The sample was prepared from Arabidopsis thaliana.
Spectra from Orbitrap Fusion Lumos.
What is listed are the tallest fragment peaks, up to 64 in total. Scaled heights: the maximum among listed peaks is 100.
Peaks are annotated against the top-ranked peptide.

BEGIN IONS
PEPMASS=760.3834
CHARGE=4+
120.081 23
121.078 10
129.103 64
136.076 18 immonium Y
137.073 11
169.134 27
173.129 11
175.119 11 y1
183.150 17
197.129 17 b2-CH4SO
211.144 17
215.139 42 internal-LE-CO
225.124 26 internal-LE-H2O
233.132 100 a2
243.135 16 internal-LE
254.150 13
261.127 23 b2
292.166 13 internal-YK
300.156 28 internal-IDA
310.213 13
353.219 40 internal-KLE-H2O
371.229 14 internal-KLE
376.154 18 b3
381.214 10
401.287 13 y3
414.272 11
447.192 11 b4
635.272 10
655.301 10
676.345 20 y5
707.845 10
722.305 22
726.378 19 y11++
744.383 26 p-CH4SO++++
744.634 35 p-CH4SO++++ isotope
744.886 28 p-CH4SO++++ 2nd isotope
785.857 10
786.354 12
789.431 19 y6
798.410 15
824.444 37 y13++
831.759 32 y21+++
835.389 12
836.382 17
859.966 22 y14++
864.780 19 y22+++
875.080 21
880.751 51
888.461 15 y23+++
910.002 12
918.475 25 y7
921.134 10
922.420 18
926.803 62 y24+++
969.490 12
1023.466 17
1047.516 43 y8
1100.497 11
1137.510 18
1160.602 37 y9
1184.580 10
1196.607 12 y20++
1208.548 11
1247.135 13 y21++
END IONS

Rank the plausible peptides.
- M[+15.9949]IDAVTSDEDKVAPVYKLEEIC[+57.0215]DLLR [very strong, 99%]

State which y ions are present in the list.
y1, y3, y5, y6, y7, y8, y9, y11, y13, y14, y20, y21, y22, y23 and y24.

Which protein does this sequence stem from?
Protein MODIFIED TRANSPORT TO THE VACUOLE 1 (MTV1, Q9C5H4), residues 16 to 41.

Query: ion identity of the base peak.
The ion a2 gives the peak at m/z 233.132; it corresponds to the first 2 residues (MI), charge 1+, minus CO.